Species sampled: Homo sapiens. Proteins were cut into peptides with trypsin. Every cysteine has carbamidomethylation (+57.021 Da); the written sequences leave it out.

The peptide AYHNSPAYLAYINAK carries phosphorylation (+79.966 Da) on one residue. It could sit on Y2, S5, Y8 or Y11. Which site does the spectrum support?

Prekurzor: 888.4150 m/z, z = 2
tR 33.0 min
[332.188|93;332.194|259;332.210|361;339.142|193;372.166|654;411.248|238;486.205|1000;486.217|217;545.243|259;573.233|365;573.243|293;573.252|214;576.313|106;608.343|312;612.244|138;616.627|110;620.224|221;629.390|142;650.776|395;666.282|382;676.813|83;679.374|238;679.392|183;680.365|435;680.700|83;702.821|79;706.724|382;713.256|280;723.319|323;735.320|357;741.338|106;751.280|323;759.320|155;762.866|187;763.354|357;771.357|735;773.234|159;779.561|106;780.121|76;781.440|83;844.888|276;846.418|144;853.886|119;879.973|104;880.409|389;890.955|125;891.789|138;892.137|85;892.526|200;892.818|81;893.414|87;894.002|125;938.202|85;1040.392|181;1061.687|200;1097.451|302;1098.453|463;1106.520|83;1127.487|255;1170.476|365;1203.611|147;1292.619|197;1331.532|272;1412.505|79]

The fragment evidence, b5+ at 573.243, b7+ at 741.338 and y9+ at 1106.520, agrees with Y8 but not with S5. It is Y8, and not Y11, that fits y5+ at 608.343, y6+ at 679.374 and b9+ at 1097.451. The ions b3+ at 372.166, b4+ at 486.205 and y13++ at 771.357 fit Y8 and not Y2. Position of the modification: Y8. Written out: AYHNSPAY(ph)LAYINAK.

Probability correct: 98%
Fragment ions:
y3+	332.194
internal-HNS	339.142
b3+	372.166
b4+	486.205
a5+	545.243
b5+	573.243
y5+	608.343
b11++	666.282
y6+	679.374
y12++	702.821
b7-H2O+	723.319
b7+	741.338
y13++	771.357
b9+	1097.451
y9+	1106.520
b11+	1331.532